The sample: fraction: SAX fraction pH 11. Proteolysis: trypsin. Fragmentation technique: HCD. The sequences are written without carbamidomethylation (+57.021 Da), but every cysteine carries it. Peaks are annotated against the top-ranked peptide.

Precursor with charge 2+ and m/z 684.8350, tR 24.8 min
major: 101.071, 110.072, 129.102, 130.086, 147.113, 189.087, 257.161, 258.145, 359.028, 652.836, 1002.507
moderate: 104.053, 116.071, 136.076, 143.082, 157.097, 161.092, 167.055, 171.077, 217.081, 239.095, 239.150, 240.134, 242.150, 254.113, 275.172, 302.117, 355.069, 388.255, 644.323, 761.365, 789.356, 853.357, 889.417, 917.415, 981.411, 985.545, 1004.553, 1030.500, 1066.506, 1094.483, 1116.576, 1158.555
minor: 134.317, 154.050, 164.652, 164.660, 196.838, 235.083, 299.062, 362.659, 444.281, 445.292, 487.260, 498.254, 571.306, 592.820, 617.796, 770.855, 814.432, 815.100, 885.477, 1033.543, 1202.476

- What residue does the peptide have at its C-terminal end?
  Lysine, symbol K.

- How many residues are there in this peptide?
  Peptide length = 11 residues.

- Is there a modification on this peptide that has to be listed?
  Yes. Mods: oxidation on M4.

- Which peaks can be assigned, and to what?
  101.071	Imm-Q
104.053	Imm-M
129.102	y1-H2O+
130.086	y1-NH3+
147.113	y1+
161.092	a2+
171.077	b2-H2O+
189.087	b2+
257.161	y2-H2O+
258.145	y2-NH3+
275.172	y2+
302.117	b3-H2O+
362.659	b6++
388.255	y3+
652.836	prec-CH4SO++
789.356	b7-CH4SO+
853.357	b7+
885.477	y7-NH3+
917.415	b8-CH4SO+
981.411	b8+
985.545	y8-CH4SO+
1030.500	b9-CH4SO+
1116.576	y9-CH4SO+
1158.555	b10-CH4SO+

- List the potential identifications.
  STMM[Oxidation]TREQIQK, probability 0.90 or STM[Oxidation]MTREQIQK, probability 0.10
Positional isomers that this scan does not fully resolve.